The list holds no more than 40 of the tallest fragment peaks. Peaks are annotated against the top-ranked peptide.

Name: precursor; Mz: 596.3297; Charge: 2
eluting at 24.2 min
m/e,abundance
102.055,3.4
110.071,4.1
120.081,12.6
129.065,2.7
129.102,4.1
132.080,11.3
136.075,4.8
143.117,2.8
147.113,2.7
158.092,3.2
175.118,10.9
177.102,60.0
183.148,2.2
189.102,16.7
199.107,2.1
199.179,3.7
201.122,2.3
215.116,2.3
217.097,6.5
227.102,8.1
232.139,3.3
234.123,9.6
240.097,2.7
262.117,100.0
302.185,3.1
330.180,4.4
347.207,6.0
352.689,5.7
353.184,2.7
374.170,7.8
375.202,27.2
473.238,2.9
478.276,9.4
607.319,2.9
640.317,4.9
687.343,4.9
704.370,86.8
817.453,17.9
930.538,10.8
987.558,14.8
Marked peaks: 175.118 = y(1) +R, 232.139 = y(2) +G, 478.276 = y(4) +FV, 607.319 = y(5) +E, 704.370 = y(6) +P, 352.689 = y(6)++, 817.453 = y(7) +I, 930.538 = y(8) +L, 987.558 = y(9) +G, 262.117 = b(2) +[Carbamidomethyl]-FG, 375.202 = b(3) +L, 158.092 = y(1)-NH3, 215.116 = y(2)-NH3, 687.343 = y(6)-NH3, 177.102 = a(1), 234.123 = a(2), 347.207 = a(3), 199.107 = int(PE-CO), 227.102 = int(PE), 374.170 = int(PEF), 473.238 = int(PEFV), 102.055 = imm E, 120.081 = imm F
Likeliest peptide: [Carbamidomethyl]-FGLIPEFVGR [0.85]
Mods: carbamidomethylation on the N-terminus | Formula: C57H86N14O14 | Precursor mass error: +0.0 ppm | Share of listed intensity explained: 83% | Precursor neutral mass: 1190.645 Da | Order taken from the database: F7-V8

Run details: Enzymatic digestion was performed using trypsin. Tandem mass spectra were obtained on Q Exactive HF by means of HCD fragmentation.